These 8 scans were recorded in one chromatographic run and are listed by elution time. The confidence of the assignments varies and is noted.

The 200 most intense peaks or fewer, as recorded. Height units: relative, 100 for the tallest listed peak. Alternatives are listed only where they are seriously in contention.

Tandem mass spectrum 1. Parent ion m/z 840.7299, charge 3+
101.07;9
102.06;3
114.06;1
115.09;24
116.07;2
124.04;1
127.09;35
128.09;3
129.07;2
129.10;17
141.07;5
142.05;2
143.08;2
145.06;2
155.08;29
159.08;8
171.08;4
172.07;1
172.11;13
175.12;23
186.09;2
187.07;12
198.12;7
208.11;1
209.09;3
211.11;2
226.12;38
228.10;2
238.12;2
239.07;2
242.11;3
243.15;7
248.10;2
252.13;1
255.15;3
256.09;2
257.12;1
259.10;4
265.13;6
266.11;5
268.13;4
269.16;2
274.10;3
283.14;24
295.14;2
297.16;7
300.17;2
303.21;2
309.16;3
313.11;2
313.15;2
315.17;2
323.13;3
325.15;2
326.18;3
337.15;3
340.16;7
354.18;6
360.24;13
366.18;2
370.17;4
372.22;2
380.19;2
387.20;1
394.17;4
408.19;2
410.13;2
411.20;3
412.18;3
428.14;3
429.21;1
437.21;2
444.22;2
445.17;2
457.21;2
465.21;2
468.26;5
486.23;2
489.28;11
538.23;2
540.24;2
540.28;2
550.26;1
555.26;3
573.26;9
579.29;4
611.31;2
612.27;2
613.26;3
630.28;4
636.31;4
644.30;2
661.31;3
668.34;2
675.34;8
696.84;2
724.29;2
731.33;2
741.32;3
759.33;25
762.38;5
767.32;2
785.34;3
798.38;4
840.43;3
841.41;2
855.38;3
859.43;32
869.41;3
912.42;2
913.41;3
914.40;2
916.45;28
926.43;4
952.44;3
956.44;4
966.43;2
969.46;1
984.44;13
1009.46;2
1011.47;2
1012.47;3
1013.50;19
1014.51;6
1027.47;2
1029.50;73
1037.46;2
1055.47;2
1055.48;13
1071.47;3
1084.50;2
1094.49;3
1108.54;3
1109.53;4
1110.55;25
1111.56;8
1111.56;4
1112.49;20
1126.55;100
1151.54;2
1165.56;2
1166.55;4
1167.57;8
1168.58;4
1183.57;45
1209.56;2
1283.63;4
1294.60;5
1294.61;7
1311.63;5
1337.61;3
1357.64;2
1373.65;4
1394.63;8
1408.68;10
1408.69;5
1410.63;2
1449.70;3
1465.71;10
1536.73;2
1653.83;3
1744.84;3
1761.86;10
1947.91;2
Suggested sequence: GESGNKGEPGAAGPQGPP[+15.9949]GPSGEEGKR, more likely than not
Precursor neutral mass: 2519.168 Da
Assigned peaks: 175.12 -> y1, 303.21 -> y2, 360.24 -> y3, 489.28 -> y4, 675.34 -> y6, 762.38 -> y7, 859.43 -> y8, 916.45 -> y9, 1029.50 -> y10, 1126.55 -> y11, 1183.57 -> y12, 1311.63 -> y13, 1408.68 -> y14, 1465.71 -> y15, 1536.73 -> y16, 1761.86 -> y19, 1947.91 -> y21, 187.07 -> b2, 274.10 -> b3, 445.17 -> b5, 573.26 -> b6, 630.28 -> b7, 759.33 -> b8, 913.41 -> b10, 457.21 -> b10++, 984.44 -> b11, 1055.48 -> b12, 1112.49 -> b13, 1209.56 -> b14, 1337.61 -> b15, 1394.63 -> b16, 172.11 -> y3-NH3++, 1012.47 -> y10-NH3, 1108.54 -> y11-H2O, 1109.53 -> y11-NH3, 1165.56 -> y12-H2O, 1166.55 -> y12-NH3, 1294.60 -> y13-NH3, 256.09 -> b3-H2O, 313.11 -> b4-H2O, 428.14 -> b5-NH3, 555.26 -> b6-H2O, 612.27 -> b7-H2O, 613.26 -> b7-NH3, 741.32 -> b8-H2O, 966.43 -> b11-H2O, 1037.46 -> b12-H2O, 1094.49 -> b13-H2O, 159.08 -> a2, 731.33 -> a8, 956.44 -> a11, 1084.50 -> a13, 115.09 -> internal AA-CO, 127.09 -> internal PG-CO, 129.07 -> internal GA, 143.08 -> internal AA, 145.06 -> internal SG, 155.08 -> internal PG, 171.08 -> internal P[+15.9949]G, 172.07 -> internal GN, 186.09 -> internal QG, 198.12 -> internal PQ-CO, 211.11 -> internal PP[+15.9949], 226.12 -> internal PQ, 242.11 -> internal GPS, 243.15 -> internal NK, 257.12 -> internal GAAG, 259.10 -> internal SGN, 268.13 -> internal GPP[+15.9949], 283.14 -> internal GPQ, 297.16 -> internal PGAA, 300.17 -> internal GNK, 315.17 -> internal KGE, 325.15 -> internal GPP[+15.9949]G, 340.16 -> internal GPQG, 354.18 -> internal AGPQ, 380.19 -> internal PQGP, 387.20 -> internal SGNK, 412.18 -> internal P[+15.9949]GPSG, 429.21 -> internal NKGE, 550.26 -> internal PQGPP[+15.9949]G, 101.07 -> imm(Q), 102.06 -> imm(E), 128.09 -> internal PG-CO iso1, 914.40 -> b10 iso1

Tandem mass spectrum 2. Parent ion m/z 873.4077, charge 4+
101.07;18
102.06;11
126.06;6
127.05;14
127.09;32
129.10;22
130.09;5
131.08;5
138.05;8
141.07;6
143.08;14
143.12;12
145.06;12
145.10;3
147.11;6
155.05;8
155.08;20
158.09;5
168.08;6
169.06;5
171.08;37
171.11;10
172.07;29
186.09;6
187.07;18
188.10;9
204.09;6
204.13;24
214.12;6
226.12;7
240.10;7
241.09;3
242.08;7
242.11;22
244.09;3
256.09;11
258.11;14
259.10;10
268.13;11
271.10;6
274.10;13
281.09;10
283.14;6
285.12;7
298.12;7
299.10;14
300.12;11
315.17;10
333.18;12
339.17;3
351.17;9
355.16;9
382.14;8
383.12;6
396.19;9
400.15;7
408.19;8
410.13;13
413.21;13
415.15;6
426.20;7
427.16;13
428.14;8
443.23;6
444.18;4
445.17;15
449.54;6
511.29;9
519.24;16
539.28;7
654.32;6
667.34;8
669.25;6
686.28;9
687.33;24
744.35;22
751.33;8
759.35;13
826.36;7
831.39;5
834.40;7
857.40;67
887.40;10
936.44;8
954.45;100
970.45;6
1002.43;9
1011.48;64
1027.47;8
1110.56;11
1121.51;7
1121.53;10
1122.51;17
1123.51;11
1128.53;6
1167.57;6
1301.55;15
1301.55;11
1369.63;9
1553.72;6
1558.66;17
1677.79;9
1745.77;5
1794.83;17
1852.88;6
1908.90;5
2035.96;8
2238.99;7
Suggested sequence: GNSGEP[+15.9949]GAP[+15.9949]GNKGDTGAKGEP[+15.9949]GPTGIQGPP[+15.9949]GPAGEEGK, less likely
Precursor neutral mass: 3489.602 Da
Assigned peaks: 147.11 -> y1, 204.13 -> y2, 333.18 -> y3, 519.24 -> y5, 687.33 -> y7, 744.35 -> y8, 857.40 -> y9, 954.45 -> y10, 1011.48 -> y11, 172.07 -> b2, 259.10 -> b3, 445.17 -> b5, 686.28 -> b8, 2238.99 -> b25, 129.10 -> y1-H2O, 130.09 -> y1-NH3, 315.17 -> y3-H2O, 936.44 -> y10-H2O, 1121.53 -> y12-H2O, 1122.51 -> y12-NH3, 155.05 -> b2-NH3, 241.09 -> b3-H2O, 242.08 -> b3-NH3, 298.12 -> b4-H2O, 299.10 -> b4-NH3, 427.16 -> b5-H2O, 428.14 -> b5-NH3, 669.25 -> b8-NH3, 127.05 -> internal SG-H2O, 127.09 -> internal GP-CO, 143.08 -> internal P[+15.9949]G-CO, 143.12 -> internal GI-CO, 145.06 -> internal SG, 155.08 -> internal GP, 158.09 -> internal QG-CO, 169.06 -> internal GE-H2O, 171.08 -> internal P[+15.9949]G, 171.11 -> internal GI, 186.09 -> internal QG, 187.07 -> internal GE, 226.12 -> internal GPA, 240.10 -> internal AGE-H2O, 242.11 -> internal P[+15.9949]GA, 256.09 -> internal SGE-H2O, 258.11 -> internal AGE, 268.13 -> internal P[+15.9949]GP, 274.10 -> internal SGE, 283.14 -> internal QGP, 285.12 -> internal P[+15.9949]GN, 300.12 -> internal GEP[+15.9949], 339.17 -> internal P[+15.9949]GPA, 355.16 -> internal P[+15.9949]GAP[+15.9949], 396.19 -> internal QGPP[+15.9949], 413.21 -> internal P[+15.9949]GNK, 426.20 -> internal P[+15.9949]GPTG, 539.28 -> internal P[+15.9949]GPTGI, 101.07 -> imm(Q), 102.06 -> imm(E), 1123.51 -> y12-NH3 iso1

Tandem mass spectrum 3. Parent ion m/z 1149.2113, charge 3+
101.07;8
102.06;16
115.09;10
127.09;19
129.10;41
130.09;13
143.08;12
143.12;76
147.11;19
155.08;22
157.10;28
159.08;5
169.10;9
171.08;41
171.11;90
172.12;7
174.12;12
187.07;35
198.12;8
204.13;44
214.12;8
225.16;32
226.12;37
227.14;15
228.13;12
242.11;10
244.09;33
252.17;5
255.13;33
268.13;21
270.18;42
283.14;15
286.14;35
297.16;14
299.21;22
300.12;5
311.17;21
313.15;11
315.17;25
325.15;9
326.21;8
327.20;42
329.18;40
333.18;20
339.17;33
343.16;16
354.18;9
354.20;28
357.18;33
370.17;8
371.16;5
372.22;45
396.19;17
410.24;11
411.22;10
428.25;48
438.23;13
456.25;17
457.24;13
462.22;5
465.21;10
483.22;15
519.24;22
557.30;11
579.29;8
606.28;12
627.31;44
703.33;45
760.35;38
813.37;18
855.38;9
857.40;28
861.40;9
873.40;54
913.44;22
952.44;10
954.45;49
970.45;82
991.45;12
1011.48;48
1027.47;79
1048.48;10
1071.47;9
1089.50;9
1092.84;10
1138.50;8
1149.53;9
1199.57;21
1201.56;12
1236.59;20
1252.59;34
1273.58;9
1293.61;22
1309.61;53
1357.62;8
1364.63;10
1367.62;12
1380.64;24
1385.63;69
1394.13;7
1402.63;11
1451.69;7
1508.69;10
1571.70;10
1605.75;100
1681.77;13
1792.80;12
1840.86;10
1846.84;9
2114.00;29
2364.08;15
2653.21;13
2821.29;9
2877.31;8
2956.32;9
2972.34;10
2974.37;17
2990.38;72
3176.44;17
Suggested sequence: GLVGEP[+15.9949]GP[+15.9949]AGSKGESGNKGEPGAAGPQGPP[+15.9949]GPSGEEGK, about even
Precursor neutral mass: 3444.612 Da
Assigned peaks: 147.11 -> y1, 204.13 -> y2, 333.18 -> y3, 462.22 -> y4, 519.24 -> y5, 606.28 -> y6, 703.33 -> y7, 760.35 -> y8, 873.40 -> y9, 970.45 -> y10, 1027.47 -> y11, 1252.59 -> y13, 1309.61 -> y14, 1380.64 -> y15, 1451.69 -> y16, 1508.69 -> y17, 1605.75 -> y18, 1089.50 -> y24++, 2364.08 -> y26, 2877.31 -> y32, 2990.38 -> y33, 3176.44 -> y35, 171.11 -> b2, 270.18 -> b3, 327.20 -> b4, 456.25 -> b5, 954.45 -> b11, 1840.86 -> b20, 129.10 -> y1-H2O, 130.09 -> y1-NH3, 315.17 -> y3-H2O, 343.16 -> y7-H2O++, 855.38 -> y9-H2O, 952.44 -> y10-H2O, 1138.50 -> y12-NH3, 2972.34 -> y33-H2O, 252.17 -> b3-H2O, 438.23 -> b5-H2O, 1201.56 -> b27-NH3++, 143.12 -> a2, 299.21 -> a4, 428.25 -> a5, 115.09 -> internal AA-CO, 127.09 -> internal PG-CO, 143.08 -> internal AA, 155.08 -> internal PG, 157.10 -> internal VG, 159.08 -> internal GE-CO, 171.08 -> internal P[+15.9949]G, 187.07 -> internal GE, 198.12 -> internal PQ-CO, 226.12 -> internal PQ, 242.11 -> internal GP[+15.9949]A, 268.13 -> internal GPP[+15.9949], 283.14 -> internal GPQ, 286.14 -> internal VGE, 297.16 -> internal PGAA, 300.12 -> internal GEP[+15.9949], 325.15 -> internal GPP[+15.9949]G, 354.18 -> internal AGPQ, 371.16 -> internal PSGE, 396.19 -> internal QGPP[+15.9949], 457.24 -> internal P[+15.9949]AGSK, 101.07 -> imm(Q), 102.06 -> imm(E), 172.12 -> b2 iso1

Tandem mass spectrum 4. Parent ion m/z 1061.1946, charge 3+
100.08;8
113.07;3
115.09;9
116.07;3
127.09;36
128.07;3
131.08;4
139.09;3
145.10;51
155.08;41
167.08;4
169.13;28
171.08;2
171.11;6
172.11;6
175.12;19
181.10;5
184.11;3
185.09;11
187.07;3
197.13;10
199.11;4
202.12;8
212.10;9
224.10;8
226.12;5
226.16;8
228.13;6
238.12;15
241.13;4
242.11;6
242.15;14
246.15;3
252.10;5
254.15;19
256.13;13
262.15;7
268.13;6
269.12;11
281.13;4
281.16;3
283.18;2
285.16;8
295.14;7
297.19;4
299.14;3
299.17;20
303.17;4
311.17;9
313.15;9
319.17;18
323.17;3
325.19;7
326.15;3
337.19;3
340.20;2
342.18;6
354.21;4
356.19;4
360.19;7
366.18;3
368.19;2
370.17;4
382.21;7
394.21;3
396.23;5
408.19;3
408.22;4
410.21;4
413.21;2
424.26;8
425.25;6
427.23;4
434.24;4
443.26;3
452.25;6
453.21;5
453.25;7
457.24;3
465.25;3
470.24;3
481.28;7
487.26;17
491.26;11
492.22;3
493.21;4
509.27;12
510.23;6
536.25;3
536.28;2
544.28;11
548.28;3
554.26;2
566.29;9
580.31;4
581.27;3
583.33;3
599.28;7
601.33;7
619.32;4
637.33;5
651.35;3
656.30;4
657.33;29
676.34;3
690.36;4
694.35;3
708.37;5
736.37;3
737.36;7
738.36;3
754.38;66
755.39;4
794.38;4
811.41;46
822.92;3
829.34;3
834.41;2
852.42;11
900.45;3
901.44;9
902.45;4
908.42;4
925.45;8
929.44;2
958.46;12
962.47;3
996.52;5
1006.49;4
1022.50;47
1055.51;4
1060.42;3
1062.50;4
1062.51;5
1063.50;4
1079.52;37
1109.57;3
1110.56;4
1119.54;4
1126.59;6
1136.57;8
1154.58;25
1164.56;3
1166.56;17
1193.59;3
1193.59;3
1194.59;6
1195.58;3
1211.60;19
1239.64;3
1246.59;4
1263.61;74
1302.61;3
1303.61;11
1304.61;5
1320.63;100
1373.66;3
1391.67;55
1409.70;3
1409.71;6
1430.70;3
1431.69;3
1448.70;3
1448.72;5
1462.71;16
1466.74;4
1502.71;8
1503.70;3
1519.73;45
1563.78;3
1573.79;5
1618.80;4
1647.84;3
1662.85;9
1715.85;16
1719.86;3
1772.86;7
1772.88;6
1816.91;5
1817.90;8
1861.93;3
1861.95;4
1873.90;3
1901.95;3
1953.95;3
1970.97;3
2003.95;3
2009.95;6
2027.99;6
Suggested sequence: none found
Precursor neutral mass: 3180.562 Da

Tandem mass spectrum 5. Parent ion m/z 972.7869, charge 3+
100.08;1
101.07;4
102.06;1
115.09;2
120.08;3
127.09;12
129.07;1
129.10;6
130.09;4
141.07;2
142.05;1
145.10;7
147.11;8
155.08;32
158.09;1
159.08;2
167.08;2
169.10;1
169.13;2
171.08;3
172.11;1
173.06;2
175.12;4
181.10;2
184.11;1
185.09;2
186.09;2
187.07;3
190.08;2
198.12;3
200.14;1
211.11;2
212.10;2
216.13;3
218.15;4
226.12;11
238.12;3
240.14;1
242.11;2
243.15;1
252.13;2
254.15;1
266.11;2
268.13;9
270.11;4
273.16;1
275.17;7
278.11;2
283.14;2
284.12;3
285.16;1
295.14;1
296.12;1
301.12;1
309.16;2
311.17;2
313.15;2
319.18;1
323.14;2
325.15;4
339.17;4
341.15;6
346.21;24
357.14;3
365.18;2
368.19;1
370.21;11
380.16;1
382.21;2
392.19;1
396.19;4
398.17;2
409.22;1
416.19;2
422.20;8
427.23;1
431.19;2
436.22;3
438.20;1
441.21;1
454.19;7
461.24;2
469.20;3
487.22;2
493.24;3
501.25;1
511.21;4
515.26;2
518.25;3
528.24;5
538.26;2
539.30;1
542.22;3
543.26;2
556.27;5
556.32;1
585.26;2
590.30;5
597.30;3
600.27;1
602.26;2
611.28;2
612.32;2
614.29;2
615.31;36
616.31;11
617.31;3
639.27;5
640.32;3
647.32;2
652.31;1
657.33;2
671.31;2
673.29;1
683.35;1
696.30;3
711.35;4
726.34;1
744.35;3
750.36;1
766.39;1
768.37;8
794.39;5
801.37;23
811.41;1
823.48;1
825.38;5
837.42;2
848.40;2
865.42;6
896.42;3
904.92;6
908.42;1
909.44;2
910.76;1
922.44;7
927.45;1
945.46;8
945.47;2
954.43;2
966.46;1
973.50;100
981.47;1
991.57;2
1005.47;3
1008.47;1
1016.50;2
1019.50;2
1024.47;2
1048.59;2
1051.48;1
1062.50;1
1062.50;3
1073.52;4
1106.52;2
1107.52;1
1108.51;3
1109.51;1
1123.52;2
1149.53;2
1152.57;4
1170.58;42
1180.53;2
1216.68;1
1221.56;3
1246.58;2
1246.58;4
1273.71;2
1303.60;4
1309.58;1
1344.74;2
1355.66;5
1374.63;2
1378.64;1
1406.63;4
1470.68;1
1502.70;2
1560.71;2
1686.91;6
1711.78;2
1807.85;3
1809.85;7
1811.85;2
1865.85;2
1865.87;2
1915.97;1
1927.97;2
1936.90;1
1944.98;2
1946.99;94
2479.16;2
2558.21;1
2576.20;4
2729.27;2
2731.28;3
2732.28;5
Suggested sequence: none found
Precursor neutral mass: 2915.339 Da

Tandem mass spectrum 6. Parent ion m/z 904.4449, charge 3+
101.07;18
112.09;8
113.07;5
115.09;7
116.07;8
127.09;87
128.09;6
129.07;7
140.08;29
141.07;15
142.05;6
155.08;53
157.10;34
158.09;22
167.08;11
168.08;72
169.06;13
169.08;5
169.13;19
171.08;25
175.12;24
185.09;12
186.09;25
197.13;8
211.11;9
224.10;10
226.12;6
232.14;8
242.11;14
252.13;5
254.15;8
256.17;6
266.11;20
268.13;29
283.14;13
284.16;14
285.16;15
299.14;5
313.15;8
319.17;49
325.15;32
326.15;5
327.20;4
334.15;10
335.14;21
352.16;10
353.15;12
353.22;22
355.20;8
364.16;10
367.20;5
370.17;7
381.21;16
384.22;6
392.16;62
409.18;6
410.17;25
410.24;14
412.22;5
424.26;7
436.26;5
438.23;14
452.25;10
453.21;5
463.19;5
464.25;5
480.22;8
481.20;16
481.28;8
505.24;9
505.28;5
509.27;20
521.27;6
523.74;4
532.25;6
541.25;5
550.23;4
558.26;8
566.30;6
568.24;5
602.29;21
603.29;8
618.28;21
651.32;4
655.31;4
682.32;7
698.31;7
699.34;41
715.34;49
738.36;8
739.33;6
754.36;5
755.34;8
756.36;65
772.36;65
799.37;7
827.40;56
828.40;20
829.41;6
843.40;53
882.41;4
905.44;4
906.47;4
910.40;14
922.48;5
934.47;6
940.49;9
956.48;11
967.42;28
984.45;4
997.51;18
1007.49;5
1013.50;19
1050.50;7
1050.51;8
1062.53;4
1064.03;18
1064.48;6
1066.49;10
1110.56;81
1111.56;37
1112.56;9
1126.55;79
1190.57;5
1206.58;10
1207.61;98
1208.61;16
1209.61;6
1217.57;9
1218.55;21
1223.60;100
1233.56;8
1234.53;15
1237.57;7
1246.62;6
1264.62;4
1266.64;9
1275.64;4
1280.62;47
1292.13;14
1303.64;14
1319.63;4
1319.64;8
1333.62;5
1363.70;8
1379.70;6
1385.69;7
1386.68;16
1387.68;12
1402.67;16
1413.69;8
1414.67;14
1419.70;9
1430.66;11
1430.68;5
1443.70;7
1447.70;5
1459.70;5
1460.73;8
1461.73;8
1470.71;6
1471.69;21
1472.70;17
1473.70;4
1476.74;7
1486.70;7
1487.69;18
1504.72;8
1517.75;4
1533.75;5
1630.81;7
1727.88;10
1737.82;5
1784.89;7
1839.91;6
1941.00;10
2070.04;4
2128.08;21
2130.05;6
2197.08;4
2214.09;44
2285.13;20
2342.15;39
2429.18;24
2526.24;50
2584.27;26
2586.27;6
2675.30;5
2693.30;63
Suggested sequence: QGPSGASGERGPPGPVGPP[+15.9949]GLAGPP[+15.9949]GESGR, about even; alternatively QGPSGASGERGPPGPVGPP[+15.9949]GLAGP[+15.9949]PGESGR, less likely; alternatively QGPSGASGERGPPGPVGP[+15.9949]P[+15.9949]GLAGPPGESGR, less likely
Precursor neutral mass: 2710.313 Da
Assigned peaks (top candidate): 175.12 -> y1, 232.14 -> y2, 319.17 -> y3, 505.24 -> y5, 618.28 -> y6, 715.34 -> y7, 772.36 -> y8, 843.40 -> y9, 956.48 -> y10, 1013.50 -> y11, 1126.55 -> y12, 1223.60 -> y13, 1280.62 -> y14, 1379.70 -> y15, 1476.74 -> y16, 1630.81 -> y18, 1727.88 -> y19, 1784.89 -> y20, 1941.00 -> y21, 2070.04 -> y22, 1064.03 -> y23++, 2214.09 -> y24, 2285.13 -> y25, 2342.15 -> y26, 2429.18 -> y27, 2526.24 -> y28, 1292.13 -> y29++, 186.09 -> b2, 283.14 -> b3, 370.17 -> b4, 984.45 -> b11, 541.25 -> b12++, 698.31 -> y7-NH3, 755.34 -> y8-NH3, 1206.58 -> y13-NH3, 2197.08 -> y24-NH3, 168.08 -> b2-H2O, 169.06 -> b2-NH3, 266.11 -> b3-NH3, 352.16 -> b4-H2O, 353.15 -> b4-NH3, 409.18 -> b5-H2O, 410.17 -> b5-NH3, 480.22 -> b6-H2O, 481.20 -> b6-NH3, 568.24 -> b7-NH3, 910.40 -> b10-NH3, 967.42 -> b11-NH3, 1064.48 -> b12-NH3, 532.25 -> b12-H2O++, 1217.57 -> b14-H2O, 1218.55 -> b14-NH3, 1413.69 -> b16-H2O, 1414.67 -> b16-NH3, 1470.71 -> b17-H2O, 1471.69 -> b17-NH3, 1737.82 -> b20-H2O, 101.07 -> a1, 158.09 -> a2, 127.09 -> internal GP-CO, 129.07 -> internal GA, 155.08 -> internal GP, 157.10 -> internal VG, 167.08 -> internal PS-H2O, 169.13 -> internal PV-CO, 171.08 -> internal P[+15.9949]G, 185.09 -> internal PS, 197.13 -> internal PV, 211.11 -> internal PP[+15.9949], 224.10 -> internal GPS-H2O, 226.12 -> internal AGP, 242.11 -> internal GPS, 252.13 -> internal GPP, 254.15 -> internal GPV, 268.13 -> internal GPP[+15.9949], 284.16 -> internal P[+15.9949]GL, 299.14 -> internal GPSG, 313.15 -> internal PSGA, 325.15 -> internal GPP[+15.9949]G, 355.20 -> internal P[+15.9949]GLA, 367.20 -> internal VGPP[+15.9949], 381.21 -> internal PP[+15.9949]GL, 412.22 -> internal P[+15.9949]GLAG, 452.25 -> internal PP[+15.9949]GLA, 464.25 -> internal PVGPP[+15.9949], 505.28 -> internal PPGPVG, 509.27 -> internal PP[+15.9949]GLAG, 521.27 -> internal PVGPP[+15.9949]G, 112.09 -> imm(R-NH3), 128.09 -> internal GP-CO iso1, 169.08 -> b2-H2O iso1, 326.15 -> internal GPP[+15.9949]G iso1, 1472.70 -> b17-NH3 iso1, 1473.70 -> b17-NH3 iso2

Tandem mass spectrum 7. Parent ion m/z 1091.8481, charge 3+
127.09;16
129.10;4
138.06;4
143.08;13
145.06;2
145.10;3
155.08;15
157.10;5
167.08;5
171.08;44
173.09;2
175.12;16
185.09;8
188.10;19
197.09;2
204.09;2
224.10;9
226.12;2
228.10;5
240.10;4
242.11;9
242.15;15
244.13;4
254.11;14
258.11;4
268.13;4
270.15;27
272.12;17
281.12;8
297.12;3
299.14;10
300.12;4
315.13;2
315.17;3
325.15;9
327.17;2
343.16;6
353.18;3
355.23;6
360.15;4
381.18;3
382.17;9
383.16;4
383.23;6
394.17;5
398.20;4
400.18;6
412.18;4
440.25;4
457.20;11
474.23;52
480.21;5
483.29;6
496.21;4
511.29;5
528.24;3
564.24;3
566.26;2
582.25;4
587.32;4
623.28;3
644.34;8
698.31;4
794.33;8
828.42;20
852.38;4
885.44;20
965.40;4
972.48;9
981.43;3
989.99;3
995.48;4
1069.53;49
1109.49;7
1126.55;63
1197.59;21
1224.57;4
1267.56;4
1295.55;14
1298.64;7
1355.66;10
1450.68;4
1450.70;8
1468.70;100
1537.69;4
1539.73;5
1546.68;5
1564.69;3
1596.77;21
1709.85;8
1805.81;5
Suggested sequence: GPSGP[+15.9949]P[+15.9949]GP[+15.9949]DGNKGEP[+15.9949]GVLGAP[+15.9949]GTAGPSGPSGLP[+15.9949]GER, about even; alternatively GP[+15.9949]SGPP[+15.9949]GP[+15.9949]DGNKGEP[+15.9949]GVLGAP[+15.9949]GTAGPSGPSGLP[+15.9949]GER, less likely
Precursor neutral mass: 3272.522 Da
Assigned peaks (top candidate): 175.12 -> y1, 474.23 -> y4, 587.32 -> y5, 644.34 -> y6, 828.42 -> y8, 885.44 -> y9, 972.48 -> y10, 1069.53 -> y11, 1126.55 -> y12, 1197.59 -> y13, 1298.64 -> y14, 1355.66 -> y15, 1468.70 -> y16, 1596.77 -> y18, 1709.85 -> y19, 989.99 -> y22++, 155.08 -> b2, 242.11 -> b3, 299.14 -> b4, 412.18 -> b5, 582.25 -> b7, 1109.49 -> b12, 1295.55 -> b14, 1564.69 -> b17, 457.20 -> y4-NH3, 1450.70 -> y16-H2O, 224.10 -> b3-H2O, 281.12 -> b4-H2O, 394.17 -> b5-H2O, 564.24 -> b7-H2O, 1546.68 -> b17-H2O, 127.09 -> a2, 1267.56 -> a14, 129.10 -> internal GV-CO, 143.08 -> internal GP[+15.9949]-CO, 145.06 -> internal SG, 145.10 -> internal TA-CO, 157.10 -> internal GV, 167.08 -> internal PS-H2O, 171.08 -> internal GP[+15.9949], 173.09 -> internal TA, 185.09 -> internal PS, 226.12 -> internal AGP, 240.10 -> internal SGP[+15.9949]-H2O, 242.15 -> internal LGA, 254.11 -> internal P[+15.9949]GT-H2O, 258.11 -> internal SGP[+15.9949], 270.15 -> internal P[+15.9949]GV, 272.12 -> internal P[+15.9949]GT, 300.12 -> internal GEP[+15.9949], 315.17 -> internal KGE, 327.17 -> internal TAGP, 343.16 -> internal AP[+15.9949]GT, 383.23 -> internal P[+15.9949]GVL, 400.18 -> internal P[+15.9949]GTAG, 440.25 -> internal P[+15.9949]GVLG, 511.29 -> internal P[+15.9949]GVLGA, 528.24 -> internal P[+15.9949]DGNK

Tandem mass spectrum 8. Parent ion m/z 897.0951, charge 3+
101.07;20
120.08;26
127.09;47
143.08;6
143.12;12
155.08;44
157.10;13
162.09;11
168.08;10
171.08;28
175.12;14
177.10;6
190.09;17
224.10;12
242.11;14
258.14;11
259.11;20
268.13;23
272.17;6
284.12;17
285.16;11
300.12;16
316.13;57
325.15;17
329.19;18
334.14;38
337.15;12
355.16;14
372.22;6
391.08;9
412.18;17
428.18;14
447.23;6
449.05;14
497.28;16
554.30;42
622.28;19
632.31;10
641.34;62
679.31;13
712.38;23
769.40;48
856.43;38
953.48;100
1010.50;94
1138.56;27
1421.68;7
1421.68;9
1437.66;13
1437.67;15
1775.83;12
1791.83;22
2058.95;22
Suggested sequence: GFSGLQGPP[+15.9949]GPPGSP[+15.9949]GEQGPSGASGPAGPR, less likely; alternatively GFSGLQGPP[+15.9949]GPP[+15.9949]GSPGEQGPSGASGPAGPR, less likely; alternatively GFSGLQGPPGPP[+15.9949]GSP[+15.9949]GEQGPSGASGPAGPR, less likely
Precursor neutral mass: 2688.263 Da
Assigned peaks (top candidate): 175.12 -> y1, 272.17 -> y2, 329.19 -> y3, 497.28 -> y5, 554.30 -> y6, 641.34 -> y7, 712.38 -> y8, 769.40 -> y9, 856.43 -> y10, 953.48 -> y11, 1010.50 -> y12, 1138.56 -> y13, 1437.67 -> y16, 1775.83 -> y20, 177.10 -> a2, 127.09 -> internal GP-CO, 143.08 -> internal P[+15.9949]G-CO, 155.08 -> internal GP, 171.08 -> internal P[+15.9949]G, 224.10 -> internal PGS-H2O, 242.11 -> internal PGS, 258.14 -> internal SGL, 268.13 -> internal GPP[+15.9949], 300.12 -> internal P[+15.9949]GE, 325.15 -> internal GPP[+15.9949]G, 355.16 -> internal PGSP[+15.9949], 412.18 -> internal EQGP, 428.18 -> internal P[+15.9949]GEQ, 101.07 -> imm(Q), 120.08 -> imm(F)

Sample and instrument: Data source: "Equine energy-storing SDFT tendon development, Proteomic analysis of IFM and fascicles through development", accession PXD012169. Taxonomy: Equus caballus. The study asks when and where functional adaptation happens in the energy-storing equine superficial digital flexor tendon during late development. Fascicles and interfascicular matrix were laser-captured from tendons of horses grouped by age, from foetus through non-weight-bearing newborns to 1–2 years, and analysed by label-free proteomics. Laser capture microdissection of frozen SDFT sections; RapiGest solubilisation, trypsin digestion; UltiMate 3000 nanoLC on a 1 h gradient coupled to Q Exactive; label-free quantification in PEAKS. Sample conditions: material: superficial digital flexor tendon fascicles. Protease: trypsin. Spectra were acquired on Q Exactive.